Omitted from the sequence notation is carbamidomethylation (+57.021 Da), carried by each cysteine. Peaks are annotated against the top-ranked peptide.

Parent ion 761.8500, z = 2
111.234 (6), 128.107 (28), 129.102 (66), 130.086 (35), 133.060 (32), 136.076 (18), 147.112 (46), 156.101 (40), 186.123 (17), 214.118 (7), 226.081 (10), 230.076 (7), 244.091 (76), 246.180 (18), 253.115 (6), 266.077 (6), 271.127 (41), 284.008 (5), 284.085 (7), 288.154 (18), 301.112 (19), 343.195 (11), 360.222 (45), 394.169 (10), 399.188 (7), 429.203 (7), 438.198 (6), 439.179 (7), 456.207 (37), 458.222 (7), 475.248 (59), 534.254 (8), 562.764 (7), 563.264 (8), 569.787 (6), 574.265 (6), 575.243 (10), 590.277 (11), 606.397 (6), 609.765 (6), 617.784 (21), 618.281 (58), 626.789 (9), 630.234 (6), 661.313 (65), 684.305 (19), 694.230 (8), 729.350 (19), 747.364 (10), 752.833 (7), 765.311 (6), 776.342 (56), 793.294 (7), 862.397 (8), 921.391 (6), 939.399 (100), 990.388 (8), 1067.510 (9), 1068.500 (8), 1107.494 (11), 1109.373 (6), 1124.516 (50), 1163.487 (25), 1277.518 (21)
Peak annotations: 147.112 = y1 +K, 246.180 = y2 +V, 360.222 = y3 +N, 475.248 = y4 +D, 590.277 = y5 +D, 661.313 = y6 +A, 776.342 = y7 +D, 939.399 = y8 +Y, 1067.510 = y9 +K, 534.254 = y9(2+), 1124.516 = y10 +G, 562.764 = y10(2+), 626.789 = y11(2+) +Q, 684.305 = y12(2+) +D, 156.101 = b1 +(+42.01)-L, 271.127 = b2 +D, 399.188 = b3 +Q, 456.207 = b4 +G, 747.364 = b6 +KY, 862.397 = b7 +D, 1163.487 = b10 +ADD, 1277.518 = b11 +N, 129.102 = y1-18, 130.086 = y1-17, 343.195 = y3-17, 458.222 = y4-17, 921.391 = y8-18, 1107.494 = y10-17, 617.784 = y11-18(2+), 618.281 = y11-17(2+), 253.115 = b2-18, 438.198 = b4-18, 439.179 = b4-17, 729.350 = b6-18, 128.107 = a1, 186.123 = GK internal, 214.118 = NV internal, 230.076 = DN internal, 244.091 = DQ internal, 301.112 = DQG internal, 136.076 = immonium Y, 563.264 = y10(2+) 13C
Proposed sequence: (+42.01)-LDQGKYDADDNVK [0.99]
PTMs: acetylation on the N-terminus; Formula: C64H99N17O26; Precursor mass error: -6.1 ppm; Bond coverage: 12 of 12; Precursor neutral mass: 1521.685 Da; Residues whose order the peaks leave open: none

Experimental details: Source species: Homo sapiens. Dissociation method: HCD.